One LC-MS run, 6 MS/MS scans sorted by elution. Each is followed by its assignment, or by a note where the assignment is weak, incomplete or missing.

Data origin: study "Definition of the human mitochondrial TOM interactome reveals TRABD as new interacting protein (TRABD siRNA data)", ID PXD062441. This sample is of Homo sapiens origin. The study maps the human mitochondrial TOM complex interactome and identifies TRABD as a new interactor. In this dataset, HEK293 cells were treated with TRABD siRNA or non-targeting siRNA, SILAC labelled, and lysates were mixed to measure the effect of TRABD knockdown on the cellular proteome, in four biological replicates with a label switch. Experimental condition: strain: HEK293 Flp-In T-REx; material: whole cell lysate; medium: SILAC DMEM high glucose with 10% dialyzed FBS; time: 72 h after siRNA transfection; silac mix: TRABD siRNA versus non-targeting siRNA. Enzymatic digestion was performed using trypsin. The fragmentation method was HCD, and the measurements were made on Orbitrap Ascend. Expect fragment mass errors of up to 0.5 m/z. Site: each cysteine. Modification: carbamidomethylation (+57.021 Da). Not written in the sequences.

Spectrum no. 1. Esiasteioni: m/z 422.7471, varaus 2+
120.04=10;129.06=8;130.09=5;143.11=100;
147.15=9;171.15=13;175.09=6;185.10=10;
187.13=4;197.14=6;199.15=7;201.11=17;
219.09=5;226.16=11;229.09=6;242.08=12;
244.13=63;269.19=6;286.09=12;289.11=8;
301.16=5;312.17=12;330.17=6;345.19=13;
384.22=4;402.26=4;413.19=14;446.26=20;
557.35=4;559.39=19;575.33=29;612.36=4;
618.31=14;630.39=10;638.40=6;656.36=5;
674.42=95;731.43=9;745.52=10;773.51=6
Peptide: VADLTGIR [confident, 99%]
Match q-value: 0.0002; Neutral mass: 843.480 Da
Ion assignments:
- 175.09: y1
- 345.19: y3
- 446.26: y4
- 559.39: y5
- 674.42: y6
- 745.52: y7
- 171.15: b2
- 286.09: b3
- 557.35: b6
- 656.36: y6-H2O
- 269.19: b3-NH3
- 143.11: a2

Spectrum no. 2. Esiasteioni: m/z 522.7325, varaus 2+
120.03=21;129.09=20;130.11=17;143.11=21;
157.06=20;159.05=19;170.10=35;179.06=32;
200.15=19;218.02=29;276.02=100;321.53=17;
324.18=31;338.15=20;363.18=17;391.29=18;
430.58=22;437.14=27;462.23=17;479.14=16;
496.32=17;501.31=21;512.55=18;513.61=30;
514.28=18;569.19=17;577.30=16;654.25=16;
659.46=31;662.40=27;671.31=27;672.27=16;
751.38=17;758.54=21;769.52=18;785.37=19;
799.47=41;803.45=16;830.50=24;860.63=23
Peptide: DCPHMKEK [probable, 95%]
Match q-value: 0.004; Neutral mass: 1043.450 Da
Ion assignments:
- 769.52: y6
- 129.09: y1-H2O
- 654.25: y5-H2O
- 276.02: b2 or y2
- 751.38: b6-H2O or y6-H2O
- 513.61: parent-H2O(2+)

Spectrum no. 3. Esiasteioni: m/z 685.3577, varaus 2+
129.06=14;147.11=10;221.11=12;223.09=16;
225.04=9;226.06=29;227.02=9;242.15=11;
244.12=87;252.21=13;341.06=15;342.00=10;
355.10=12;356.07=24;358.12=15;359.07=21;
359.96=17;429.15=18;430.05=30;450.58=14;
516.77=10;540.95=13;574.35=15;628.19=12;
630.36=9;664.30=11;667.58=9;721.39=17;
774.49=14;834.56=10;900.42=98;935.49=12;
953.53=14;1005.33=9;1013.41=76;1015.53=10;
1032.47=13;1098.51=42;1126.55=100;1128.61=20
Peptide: QILDSLQAYYR [probable, 90%]
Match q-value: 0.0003; Neutral mass: 1368.701 Da
Ion assignments:
- 900.42: y7
- 1015.53: y8
- 1128.61: y9
- 242.15: b2
- 355.10: b3
- 1032.47: b9
- 225.04: b2-NH3

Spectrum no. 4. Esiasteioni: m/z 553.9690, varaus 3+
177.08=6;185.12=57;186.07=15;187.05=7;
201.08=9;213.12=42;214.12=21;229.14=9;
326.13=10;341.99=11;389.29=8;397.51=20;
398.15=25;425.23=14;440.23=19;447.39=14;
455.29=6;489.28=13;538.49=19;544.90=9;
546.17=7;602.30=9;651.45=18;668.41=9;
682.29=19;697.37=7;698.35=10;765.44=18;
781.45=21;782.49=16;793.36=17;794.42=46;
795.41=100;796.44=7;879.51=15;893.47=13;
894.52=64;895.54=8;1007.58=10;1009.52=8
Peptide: EVHGCVLDVLLLHR [probable, 95%]
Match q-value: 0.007; Neutral mass: 1658.885 Da
Ion assignments:
- 425.23: y3
- 213.12: y3(2+)
- 538.49: y4
- 651.45: y5
- 229.14: b2
- 682.29: b6
- 341.99: b6(2+)
- 795.41: b7
- 398.15: b7(2+)
- 1009.52: b9
- 389.29: b7-H2O(2+)
- 201.08: a2
- 796.44: b7+i

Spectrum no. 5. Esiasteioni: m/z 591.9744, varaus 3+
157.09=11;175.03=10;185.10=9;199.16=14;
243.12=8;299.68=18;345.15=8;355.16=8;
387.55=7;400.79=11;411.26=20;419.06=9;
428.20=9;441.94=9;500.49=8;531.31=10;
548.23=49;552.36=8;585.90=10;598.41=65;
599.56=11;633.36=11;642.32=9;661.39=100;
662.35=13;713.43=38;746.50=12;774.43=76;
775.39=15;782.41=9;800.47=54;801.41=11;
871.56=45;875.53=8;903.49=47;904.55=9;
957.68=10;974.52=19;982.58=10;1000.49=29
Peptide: NSGSAARPSTAIGLCRR [probable, 90%]
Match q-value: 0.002; Neutral mass: 1772.901 Da
Ion assignments:
- 175.03: y1
- 661.39: y5
- 774.43: y6
- 387.55: y6(2+)
- 345.15: y9(3+)
- 1000.49: b11
- 585.90: b13(2+)
- 642.32: b14(2+)
- 800.47: b16(2+)
- 157.09: y1-H2O
- 185.10: b2-NH3
- 633.36: b14-H2O(2+)
- 713.43: b15-H2O(2+)
- 548.23: b12-H2O(2+) or y16-H2O(3+)
- 662.35: y5+i
- 775.39: y6+i

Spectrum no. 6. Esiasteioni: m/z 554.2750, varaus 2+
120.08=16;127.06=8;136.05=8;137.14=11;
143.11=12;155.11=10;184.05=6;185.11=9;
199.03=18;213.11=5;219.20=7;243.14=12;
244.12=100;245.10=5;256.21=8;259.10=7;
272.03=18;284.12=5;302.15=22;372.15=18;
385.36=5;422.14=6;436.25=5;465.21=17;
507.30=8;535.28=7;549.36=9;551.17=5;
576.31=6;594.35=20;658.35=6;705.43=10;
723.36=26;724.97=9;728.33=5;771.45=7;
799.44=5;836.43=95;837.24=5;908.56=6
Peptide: unidentified
Neutral mass: 1106.535 Da